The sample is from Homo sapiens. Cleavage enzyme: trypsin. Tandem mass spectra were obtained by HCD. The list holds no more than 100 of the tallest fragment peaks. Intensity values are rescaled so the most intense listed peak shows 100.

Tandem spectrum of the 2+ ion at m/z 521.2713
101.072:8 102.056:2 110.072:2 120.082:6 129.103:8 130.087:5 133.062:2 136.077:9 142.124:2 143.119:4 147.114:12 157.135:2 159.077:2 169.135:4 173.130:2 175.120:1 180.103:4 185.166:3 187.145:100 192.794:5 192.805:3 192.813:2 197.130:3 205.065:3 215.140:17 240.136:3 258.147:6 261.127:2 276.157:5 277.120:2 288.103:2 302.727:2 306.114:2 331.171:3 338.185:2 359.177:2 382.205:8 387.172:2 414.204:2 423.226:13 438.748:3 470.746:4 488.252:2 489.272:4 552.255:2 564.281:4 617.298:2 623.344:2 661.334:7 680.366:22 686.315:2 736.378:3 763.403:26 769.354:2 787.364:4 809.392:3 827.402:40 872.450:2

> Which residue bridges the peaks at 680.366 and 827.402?
The residue mass of methionine (M) with oxidation is 147.035, which matches the gap of 147.036.

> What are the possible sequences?
TLM[Oxidation]GTVFEK
Confidence in the match: confident, 99%

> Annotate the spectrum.
| m/z | ion |
|---|---|
| 102.056 | immonium E |
| 120.082 | immonium F |
| 129.103 | y1-H2O |
| 130.087 | y1-NH3 |
| 147.114 | y1 |
| 159.077 | internal-GT |
| 187.145 | a2 |
| 197.130 | b2-H2O |
| 205.065 | internal-M[Oxidation]G |
| 215.140 | b2 |
| 258.147 | y2-H2O |
| 261.127 | internal-LM[Oxidation] |
| 276.157 | y2 |
| 277.120 | internal-FE |
| 288.103 | internal-M[Oxidation]GT-H2O |
| 306.114 | internal-M[Oxidation]GT |
| 382.205 | y7-CH4SO^2+ |
| 414.204 | y7^2+ |
| 423.226 | y3 |
| 438.748 | y8-CH4SO^2+ |
| 470.746 | y8^2+ |
| 489.272 | precursor-CH4SO^2+ |
| 623.344 | y5 |
| 680.366 | y6 |
| 763.403 | y7-CH4SO |
| 809.392 | y7-H2O |
| 827.402 | y7 |